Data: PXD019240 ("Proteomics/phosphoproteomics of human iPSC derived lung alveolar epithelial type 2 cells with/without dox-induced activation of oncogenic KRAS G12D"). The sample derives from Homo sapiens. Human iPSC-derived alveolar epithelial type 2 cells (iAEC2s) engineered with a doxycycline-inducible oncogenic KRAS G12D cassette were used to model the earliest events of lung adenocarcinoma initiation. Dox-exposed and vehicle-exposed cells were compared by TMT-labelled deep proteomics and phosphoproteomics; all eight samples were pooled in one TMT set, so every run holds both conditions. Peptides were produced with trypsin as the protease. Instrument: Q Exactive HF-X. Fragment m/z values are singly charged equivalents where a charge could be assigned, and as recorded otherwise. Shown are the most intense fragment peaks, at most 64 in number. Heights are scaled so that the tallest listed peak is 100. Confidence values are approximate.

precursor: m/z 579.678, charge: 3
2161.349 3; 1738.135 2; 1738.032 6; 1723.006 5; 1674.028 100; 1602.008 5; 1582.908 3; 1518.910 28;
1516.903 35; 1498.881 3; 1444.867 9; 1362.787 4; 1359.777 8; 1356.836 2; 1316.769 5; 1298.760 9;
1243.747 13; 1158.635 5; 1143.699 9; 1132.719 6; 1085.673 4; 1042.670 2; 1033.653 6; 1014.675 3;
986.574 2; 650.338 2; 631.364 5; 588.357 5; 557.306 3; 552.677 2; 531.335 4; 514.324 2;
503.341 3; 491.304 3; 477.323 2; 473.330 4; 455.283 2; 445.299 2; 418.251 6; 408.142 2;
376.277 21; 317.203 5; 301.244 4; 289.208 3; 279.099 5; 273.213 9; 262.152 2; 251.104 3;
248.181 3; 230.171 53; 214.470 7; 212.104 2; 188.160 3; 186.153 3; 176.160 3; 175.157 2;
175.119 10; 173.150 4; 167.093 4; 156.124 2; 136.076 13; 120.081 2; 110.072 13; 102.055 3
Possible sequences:
#1 [TMT6plex]-STLGPK[TMT6plex]GM[Oxidation]DK[TMT6plex]	0.90
PTMs: a TMT 6/10/11-plex tag on the N-terminus, a TMT 6/10/11-plex tag on K6, oxidation on M8 and a TMT 6/10/11-plex tag on K10
Calculated monoisotopic mass: 1736.0111 Da
Share of listed intensity explained: 23%
Species: Homo sapiens
Observed mass: 1736.012 Da
Residues whose order the peaks leave open: P5-K6, G7-M8
Annotated peaks: 230.17 [whole tag]; 289.21 [a1]; 317.20 [b1]; 376.28 [y1]; 418.25 [b2]; 491.30 [y2]; 503.34 [a3]; 531.34 [b3]; 588.36 [b4]; 631.36 [y4-CH4SO]; 1014.68 [a6]; 1042.67 [b6]; 1085.67 [y6-CH4SO]; 1356.84 [y9-CH4SO]